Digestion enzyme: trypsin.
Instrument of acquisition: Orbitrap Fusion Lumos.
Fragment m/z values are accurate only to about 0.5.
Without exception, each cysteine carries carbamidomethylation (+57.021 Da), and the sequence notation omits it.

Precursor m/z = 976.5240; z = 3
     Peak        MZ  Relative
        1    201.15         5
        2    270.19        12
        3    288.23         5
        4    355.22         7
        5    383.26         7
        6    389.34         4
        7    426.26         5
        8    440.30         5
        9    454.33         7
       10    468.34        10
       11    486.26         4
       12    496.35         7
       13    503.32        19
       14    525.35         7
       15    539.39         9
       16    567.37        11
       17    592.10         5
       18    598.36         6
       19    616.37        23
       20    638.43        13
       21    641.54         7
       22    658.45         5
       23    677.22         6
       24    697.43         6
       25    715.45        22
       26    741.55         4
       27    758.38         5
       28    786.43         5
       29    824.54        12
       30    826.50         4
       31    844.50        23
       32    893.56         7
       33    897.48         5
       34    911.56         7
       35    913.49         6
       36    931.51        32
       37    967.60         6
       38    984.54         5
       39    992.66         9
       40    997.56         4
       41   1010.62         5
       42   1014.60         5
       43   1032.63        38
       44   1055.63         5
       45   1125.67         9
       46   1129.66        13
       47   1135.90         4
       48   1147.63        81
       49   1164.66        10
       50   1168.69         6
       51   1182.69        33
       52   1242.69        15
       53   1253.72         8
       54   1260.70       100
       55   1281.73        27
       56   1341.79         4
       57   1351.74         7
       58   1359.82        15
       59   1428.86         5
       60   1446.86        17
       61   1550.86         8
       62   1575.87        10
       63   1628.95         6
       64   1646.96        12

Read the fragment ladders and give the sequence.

Precursor neutral mass is 2926.550 Da (m/z 976.5240, charge state 3+).

y series, read from the C-terminus, starting from water plus a proton (19.018):
y2 288.23: +269.21 = perhaps L/I + R (order unknown)
y3 389.34: +101.11 = T
y4 503.32: +113.98 = N
y5 616.37: +113.05 = L/I
y6 715.45: +99.08 = V
y7 844.50: +129.05 = E
y8 931.51: +87.01 = S
y9 1032.63: +101.12 = T
y10 1147.63: +115.00 = D
y11 1260.70: +113.07 = L/I
y12 1359.82: +99.12 = V
y13 1446.86: +87.04 = S
y14 1575.87: +129.01 = E
y15 1646.96: +71.09 = A
The whole peptide (MH+) lies 1280.60 above the last y ion, matching an unassigned stretch

b series, read from the N-terminus, starting from a proton (1.007):
b ion 270.19: +269.18 = perhaps L/I + R (order unknown)
b ion 383.26: +113.07 = L/I
b ion 496.35: +113.09 = L/I
b ion 567.37: +71.02 = A
b ion 638.43: +71.06 = A
b ion 824.54: +186.11 = perhaps W, or A + D, or E + G, or S + V (order unknown)
b ion 911.56: +87.02 = S
b ion 1010.62: +99.06 = V
b ion 1125.67: +115.05 = D
b ion 1182.69: +57.02 = G
b ion 1281.73: +99.04 = V

Putting the steps together: [gap 269.18]LLAA[gap 186.11]SVDGVAESVLDTSEVLNT[gap 269.21]. This is not a full sequence. L stands for leucine or isoleucine, which have the same mass.

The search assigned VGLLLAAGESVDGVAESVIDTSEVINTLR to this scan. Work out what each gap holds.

- VGL: calculated 269.174, observed 269.18
- GE: calculated 186.064, observed 186.11
- LR: calculated 269.185, observed 269.21
Its calculated mass is 2926.550 Da, and the precursor gives 2926.550.

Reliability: high
Matched peaks: 270.19 is b3, 288.23 is y2, 383.26 is b4, 389.34 is y3, 468.34 is a5, 486.26 is y4-17, 496.35 is b5, 503.32 is y4, 539.39 is a6, 567.37 is b6, 598.36 is y5-18, 616.37 is y5, 638.43 is b7, 641.54 is b14^2, 697.43 is y6-18, 715.45 is y6, 741.55 is b16^2, 824.54 is b9, 826.50 is y7-18, 844.50 is y7, 911.56 is b10, 913.49 is y8-18, 931.51 is y8, 992.66 is b11-18, 1010.62 is b11, 1014.60 is y9-18, 1032.63 is y9, 1125.67 is b12, 1129.66 is y10-18, 1147.63 is y10, 1164.66 is b13-18, 1182.69 is b13, 1242.69 is y11-18, 1260.70 is y11, 1281.73 is b14, 1341.79 is y12-18, 1359.82 is y12, 1428.86 is y13-18, 1446.86 is y13, 1550.86 is b17-18, 1575.87 is y14, 1628.95 is y15-18, 1646.96 is y15